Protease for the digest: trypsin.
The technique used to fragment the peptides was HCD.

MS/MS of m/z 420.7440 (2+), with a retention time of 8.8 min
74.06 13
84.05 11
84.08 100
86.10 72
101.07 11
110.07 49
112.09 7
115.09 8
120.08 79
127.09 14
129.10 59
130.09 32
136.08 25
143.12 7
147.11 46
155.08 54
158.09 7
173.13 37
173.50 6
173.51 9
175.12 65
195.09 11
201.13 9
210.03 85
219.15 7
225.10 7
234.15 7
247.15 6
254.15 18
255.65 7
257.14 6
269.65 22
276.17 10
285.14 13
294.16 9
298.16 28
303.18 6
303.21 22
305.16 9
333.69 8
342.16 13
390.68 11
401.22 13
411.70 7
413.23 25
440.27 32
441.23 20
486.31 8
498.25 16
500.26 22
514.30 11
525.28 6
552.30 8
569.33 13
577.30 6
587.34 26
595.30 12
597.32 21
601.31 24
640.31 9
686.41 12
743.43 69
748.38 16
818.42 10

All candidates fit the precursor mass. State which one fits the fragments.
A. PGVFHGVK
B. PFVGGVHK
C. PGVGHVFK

Option A, PGVFHGVK. Matching b and y ions: 12 for A, 4 for B and 6 for C.

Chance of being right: 99%
Fragment matches: 147.11 = y1; 303.21 = y3; 440.27 = y4; 587.34 = y5; 686.41 = y6; 743.43 = y7; 155.08 = b2; 254.15 = b3; 401.22 = b4; 269.65 = b5^2; 595.30 = b6; 298.16 = b6^2; 129.10 = y1-H2O; 130.09 = y1-NH3; 577.30 = b6-H2O; 127.09 = a2; 294.16 = internal-HGV; 342.16 = internal-FHG; 441.23 = internal-GVFH; 84.08 = K-NH3 immonium; 110.07 = H immonium; 120.08 = F immonium